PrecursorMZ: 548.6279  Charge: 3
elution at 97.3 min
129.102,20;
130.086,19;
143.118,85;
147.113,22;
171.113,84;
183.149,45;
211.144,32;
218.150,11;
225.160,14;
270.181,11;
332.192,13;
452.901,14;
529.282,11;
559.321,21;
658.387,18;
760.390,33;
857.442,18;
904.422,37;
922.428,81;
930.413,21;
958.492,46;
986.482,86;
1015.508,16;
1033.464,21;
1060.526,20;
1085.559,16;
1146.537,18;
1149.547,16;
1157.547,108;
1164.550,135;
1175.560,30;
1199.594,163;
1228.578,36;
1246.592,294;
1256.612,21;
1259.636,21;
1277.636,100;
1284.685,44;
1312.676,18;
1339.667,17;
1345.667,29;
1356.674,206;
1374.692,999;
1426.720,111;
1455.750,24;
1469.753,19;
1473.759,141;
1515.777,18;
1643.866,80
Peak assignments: y1 +K 147.113, y2 +A 218.150, y3 +N 332.192, y5 +NI 559.321, y6 +V 658.387, y10 1164.550, y11 +I 1277.636, y12 +P 1374.692, y13 +V 1473.759, b2 +GL 171.113, b3 +V 270.181, b7 760.390, b8 +P 857.442, b9 +E 986.482, b10 +V 1085.559, b11 +N 1199.594, b12 +I 1312.676, b13 +N 1426.720, y1-H2O 129.102, y1-NH3 130.086, y9-H2O 1033.464, y10-H2O 1146.537, y11-H2O 1259.636, y12-H2O 1356.674, y13-H2O 1455.750, a2 143.118, a9 958.492, a12 1284.685, p 1643.866, internal-PI-CO 183.149, internal-PI 211.144
Best hit: GLVPIIEPEVNINAK with a calcium ion in place of two protons (+37.947 Da); the site is not settled - 90%
From protein: Fructose-bisphosphate aldolase class 1 (fda, P67472) | Protein positions: 169-183

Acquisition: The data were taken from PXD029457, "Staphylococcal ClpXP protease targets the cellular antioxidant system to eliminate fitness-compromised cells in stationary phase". The sample was prepared from Staphylococcus aureus. The enzyme used for digestion was trypsin. Instrument of acquisition: Orbitrap Fusion Lumos.